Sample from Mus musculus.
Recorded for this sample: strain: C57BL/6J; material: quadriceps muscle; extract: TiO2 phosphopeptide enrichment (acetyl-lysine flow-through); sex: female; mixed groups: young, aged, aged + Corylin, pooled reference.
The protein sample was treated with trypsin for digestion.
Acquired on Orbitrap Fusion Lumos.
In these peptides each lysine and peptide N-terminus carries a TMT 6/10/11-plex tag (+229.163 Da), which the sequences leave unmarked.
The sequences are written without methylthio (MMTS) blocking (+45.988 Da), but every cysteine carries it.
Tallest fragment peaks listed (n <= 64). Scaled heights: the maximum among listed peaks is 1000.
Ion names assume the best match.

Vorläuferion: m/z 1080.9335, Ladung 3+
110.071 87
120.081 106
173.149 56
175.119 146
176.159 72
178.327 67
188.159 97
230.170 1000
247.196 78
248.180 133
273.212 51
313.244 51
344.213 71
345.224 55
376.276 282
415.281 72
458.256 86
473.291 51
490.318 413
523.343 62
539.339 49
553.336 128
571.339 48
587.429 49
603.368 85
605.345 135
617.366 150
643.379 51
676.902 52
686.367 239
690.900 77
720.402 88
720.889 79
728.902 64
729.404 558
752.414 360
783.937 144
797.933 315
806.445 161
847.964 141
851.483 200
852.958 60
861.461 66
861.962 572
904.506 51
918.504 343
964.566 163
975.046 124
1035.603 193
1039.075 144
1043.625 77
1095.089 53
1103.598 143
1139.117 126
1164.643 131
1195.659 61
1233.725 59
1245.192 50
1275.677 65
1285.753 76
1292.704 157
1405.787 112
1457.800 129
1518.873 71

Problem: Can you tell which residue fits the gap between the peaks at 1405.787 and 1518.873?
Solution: The spacing comes out at 113.086. That corresponds to leucine or isoleucine (L/I), residue mass 113.084.

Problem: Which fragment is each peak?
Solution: 376.276 -> y(1) +K | 490.318 -> y(2) +N | 605.345 -> y(3) +D | 752.414 -> y(4) +F | 851.483 -> y(5) +V | 964.566 -> y(6) +L | 1035.603 -> y(7) +A | 1164.643 -> y(8) +E | 1292.704 -> y(9) +Q | 1405.787 -> y(10) +I | 1518.873 -> y(11) +L | 344.213 -> b(1) +N | 458.256 -> b(2) +N | 571.339 -> b(3) +I | 686.367 -> b(4) +D | 1043.625 -> b(5) +K | 1285.753 -> b(7) +LE | 643.379 -> b(7)++ | 1457.800 -> b(9) +GD | 729.404 -> b(9)++ | 797.933 -> b(10)++ +H | 861.962 -> b(11)++ +Q | 918.504 -> b(12)++ +L | 975.046 -> b(13)++ +I | 1039.075 -> b(14)++ +Q | 1103.598 -> b(15)++ +E | 1139.117 -> b(16)++ +A | 1195.659 -> b(17)++ +L | 1245.192 -> b(18)++ +V | 473.291 -> y(2)-NH3 | 1275.677 -> y(9)-NH3 | 720.402 -> b(9)-H2O++ | 720.889 -> b(9)-NH3++ | 852.958 -> b(11)-H2O++ | 1095.089 -> b(15)-NH3++ | 110.071 -> imm(H) | 120.081 -> imm(F) | 230.170 -> intact tag

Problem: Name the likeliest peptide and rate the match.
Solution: NNIDKLEGDHQLIQEALVFDNK
Match probability: 99%
Competing matches: none

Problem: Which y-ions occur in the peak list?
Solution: y1, y2, y3, y4, y5, y6, y7, y8, y9, y10 and y11.